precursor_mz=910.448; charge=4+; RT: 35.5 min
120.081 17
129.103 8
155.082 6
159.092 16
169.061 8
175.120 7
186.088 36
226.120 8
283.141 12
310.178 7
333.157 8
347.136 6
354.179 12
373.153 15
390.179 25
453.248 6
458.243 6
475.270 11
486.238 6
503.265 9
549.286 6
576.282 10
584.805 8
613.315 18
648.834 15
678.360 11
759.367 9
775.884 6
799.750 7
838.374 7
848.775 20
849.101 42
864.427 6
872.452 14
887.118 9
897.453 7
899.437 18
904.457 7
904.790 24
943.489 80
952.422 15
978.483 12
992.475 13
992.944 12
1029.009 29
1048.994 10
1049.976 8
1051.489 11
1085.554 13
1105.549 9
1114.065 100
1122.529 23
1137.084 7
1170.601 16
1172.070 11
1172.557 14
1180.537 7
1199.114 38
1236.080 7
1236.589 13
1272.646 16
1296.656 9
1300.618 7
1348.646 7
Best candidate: DTTLRGDLAPGAGAVFLTDKDSAWEVNFDHEYK (confidence 0.99)
PTMs: none; Molecular formula: C162H240N42O54; Theoretical neutral mass: 3637.7325 Da; Intensity explained: 40%; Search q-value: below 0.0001; Measured neutral mass: 3637.763 Da
Peak labels: immonium F (120.08), y1-H2O (129.10), immonium W (159.09), int(APG) (226.12), int(PGAG) (283.14), y2 (310.18), int(PGAGA) (354.18), int(PGAGAV) (453.25), int(AWEV) (486.24), b11^2 (549.29), y4 (576.28), b12^2 (584.81), b13^2 (613.32), b14^2 (648.83), b7 (759.37), y6 (838.37), b8 (872.45), y24^3 (899.44), b9 (943.49), y7 (952.42), y17^2 (1048.99), y8 (1051.49), y18^2 (1122.53), b23^2 (1137.08), y9 (1180.54), y21^2 (1236.08), y21^2 isotope (1236.59), b14 (1296.66), y24^2 (1348.65)
Likely co-fragmented peptide: ANFGIGLTYLERGETDKADNIFER, 3+, precursor 910.46. Ions: y1 (175.12), b2 (186.09), b3 (333.16), b4 (390.18), b5 (503.27), y5 (678.36), y7 (864.43)

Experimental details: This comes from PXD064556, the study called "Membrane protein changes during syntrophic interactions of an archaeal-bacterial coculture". The study covers Nitratidesulfovibrio vulgaris str. Hildenborough and Methanococcus maripaludis S2. Conditions of this sample: material: whole cells; medium: CCMA medium, anaerobic, 37 °C; time: stationary phase. enzyme=trypsin. The spectra come from Orbitrap Exploris 480, and fragmentation was by HCD.